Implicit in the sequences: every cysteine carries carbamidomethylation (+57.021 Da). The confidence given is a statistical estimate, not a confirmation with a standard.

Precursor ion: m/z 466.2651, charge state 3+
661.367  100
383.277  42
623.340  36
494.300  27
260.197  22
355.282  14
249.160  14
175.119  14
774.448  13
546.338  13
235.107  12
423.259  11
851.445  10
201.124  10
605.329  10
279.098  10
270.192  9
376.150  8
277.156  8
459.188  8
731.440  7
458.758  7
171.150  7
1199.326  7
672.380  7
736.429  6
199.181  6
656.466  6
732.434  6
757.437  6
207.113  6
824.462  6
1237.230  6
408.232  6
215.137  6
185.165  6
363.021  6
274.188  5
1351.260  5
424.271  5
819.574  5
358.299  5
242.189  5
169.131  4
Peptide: RLIYDLEAYLK [near certain, 99%]
Modified residues: none
Calculated monoisotopic mass: 1395.7762 Da
Intensity explained: 68%
Backbone bonds with an ion: 8 of 10
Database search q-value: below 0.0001
From protein: Lipoate-protein ligase A (lplA, O67557)
Position in protein: 361-371
Matched peaks:
* 207.113 = internal AY-CO
* 235.107 = internal AY
* 249.160 = internal IY-CO
* 260.197 = y2
* 270.192 = b2
* 277.156 = internal IY
* 279.098 = internal YD
* 355.282 = a3
* 383.277 = b3
* 423.259 = y3
* 494.300 = y4
* 546.338 = b4
* 605.329 = y5-H2O
* 623.340 = y5
* 661.367 = b5
* 736.429 = y6
* 774.448 = b6
* 851.445 = y7

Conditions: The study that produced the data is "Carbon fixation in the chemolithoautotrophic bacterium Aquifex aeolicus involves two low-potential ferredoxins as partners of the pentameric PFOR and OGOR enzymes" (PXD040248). Organism: Aquifex aeolicus. Proteolytic enzyme: trypsin. Acquisition details: instrument Q Exactive, fragmentation HCD.